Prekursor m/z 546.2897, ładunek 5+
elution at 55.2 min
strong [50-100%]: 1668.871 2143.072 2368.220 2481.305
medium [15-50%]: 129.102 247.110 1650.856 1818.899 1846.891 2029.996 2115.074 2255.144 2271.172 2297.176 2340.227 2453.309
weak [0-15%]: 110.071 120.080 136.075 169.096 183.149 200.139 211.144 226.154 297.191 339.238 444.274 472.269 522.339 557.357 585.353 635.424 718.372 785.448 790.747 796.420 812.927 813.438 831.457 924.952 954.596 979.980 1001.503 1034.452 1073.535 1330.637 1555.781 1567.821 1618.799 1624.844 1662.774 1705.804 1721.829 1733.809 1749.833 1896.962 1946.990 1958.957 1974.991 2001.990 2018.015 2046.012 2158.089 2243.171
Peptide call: LPKPAKPMSQMRMATPMLMRALPM [0.90]
PTMs: none | Chemical formula: C118H207N33O28S6 | Calculated monoisotopic mass: 2726.4113 Da | Intensity explained: 57% | Bond coverage: 10 of 23 | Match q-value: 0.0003
Peaks accounted for: 247.110 = y2, 718.372 = y6, 831.457 = y7, 211.144 = b2, 339.238 = b3, 635.424 = b6, 1567.821 = b14, 1668.871 = b15, 1896.962 = b17, 2297.176 = b20, 2368.220 = b21, 2481.305 = b22, 1846.891 = y16-H2O, 1650.856 = b15-H2O, 183.149 = a2, 2340.227 = a21, 2453.309 = a22, 169.096 = internal-PA, 200.139 = internal-AK, 226.154 = internal-PK, 297.191 = internal-KPA, 472.269 = internal-LMRA, 522.339 = internal-PKPAK

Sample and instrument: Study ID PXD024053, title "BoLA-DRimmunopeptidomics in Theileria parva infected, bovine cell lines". Source species: Bos taurus. The analysis was done without digesting the sample with a protease.